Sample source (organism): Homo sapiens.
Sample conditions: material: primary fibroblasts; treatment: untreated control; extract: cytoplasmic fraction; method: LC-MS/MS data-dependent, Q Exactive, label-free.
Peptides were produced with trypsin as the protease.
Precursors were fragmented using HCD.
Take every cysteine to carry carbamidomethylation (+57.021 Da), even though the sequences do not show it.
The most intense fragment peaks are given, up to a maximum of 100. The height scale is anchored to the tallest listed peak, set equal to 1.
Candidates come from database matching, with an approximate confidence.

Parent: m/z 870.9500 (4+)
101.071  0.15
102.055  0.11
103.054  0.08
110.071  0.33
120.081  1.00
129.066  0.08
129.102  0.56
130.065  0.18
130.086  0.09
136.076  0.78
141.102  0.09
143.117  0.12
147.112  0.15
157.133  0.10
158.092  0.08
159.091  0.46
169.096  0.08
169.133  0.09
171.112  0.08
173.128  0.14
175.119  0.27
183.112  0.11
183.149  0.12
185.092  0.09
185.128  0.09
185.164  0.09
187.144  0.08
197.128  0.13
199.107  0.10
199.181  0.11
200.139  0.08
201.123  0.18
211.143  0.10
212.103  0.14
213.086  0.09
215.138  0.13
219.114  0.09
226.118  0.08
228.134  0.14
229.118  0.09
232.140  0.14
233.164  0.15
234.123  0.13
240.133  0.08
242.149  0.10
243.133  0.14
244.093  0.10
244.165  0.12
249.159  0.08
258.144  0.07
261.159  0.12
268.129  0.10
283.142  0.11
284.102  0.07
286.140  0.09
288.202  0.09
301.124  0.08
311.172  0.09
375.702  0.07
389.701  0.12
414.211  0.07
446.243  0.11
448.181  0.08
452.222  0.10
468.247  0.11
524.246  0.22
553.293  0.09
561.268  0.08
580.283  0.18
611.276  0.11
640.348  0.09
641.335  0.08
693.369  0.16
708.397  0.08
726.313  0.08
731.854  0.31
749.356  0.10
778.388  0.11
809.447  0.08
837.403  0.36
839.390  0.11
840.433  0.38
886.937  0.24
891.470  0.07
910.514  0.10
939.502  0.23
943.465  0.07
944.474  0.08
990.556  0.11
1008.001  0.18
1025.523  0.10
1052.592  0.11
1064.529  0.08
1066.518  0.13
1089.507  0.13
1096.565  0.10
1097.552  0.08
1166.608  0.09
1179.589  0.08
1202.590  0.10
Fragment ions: imm. Q = 101.071, imm. E = 102.055, imm. H = 110.071, imm. F = 120.081, imm. Y = 136.076, a2 = 143.117, y1-NH3 = 158.092, imm. W = 159.091, b2 = 171.112, y1 = 175.119, DP-CO internal = 185.092, a3 = 200.139, PN internal = 212.103, DP internal = 213.086, LE-CO internal = 215.138, b3 = 228.134, FI-CO internal = 233.164, IQ internal = 242.149, LE internal = 243.133, QD internal = 244.093, FI internal = 261.159, PNV internal = 311.172, b8²⁺ = 389.701, IWN internal = 414.211, b9²⁺ = 446.243, y3 = 452.222, PNVLE internal = 553.293, y4 = 580.283, b7 = 641.335, y5 = 693.369, b14²⁺ = 731.854, b8 = 778.388, b16²⁺ = 837.403, y6 = 840.433, b17²⁺ = 886.937, b9 = 891.470, y7 = 939.502, b10 = 990.556, b19²⁺ = 1008.001, y8 = 1052.592, b20²⁺ = 1064.529, y19-H2O²⁺ = 1179.589
Leading candidate: IGGRDAAHLVNQDDPNVLEIWNLVFIQYNR as its M+1 isotope (65%); else IGGRDAAHLVNQDDPNVLEIWN[Deamidated]LVFIQYNR (25%)
Deamidation and a 13C precursor both add about 1 Da.
Species: Homo sapiens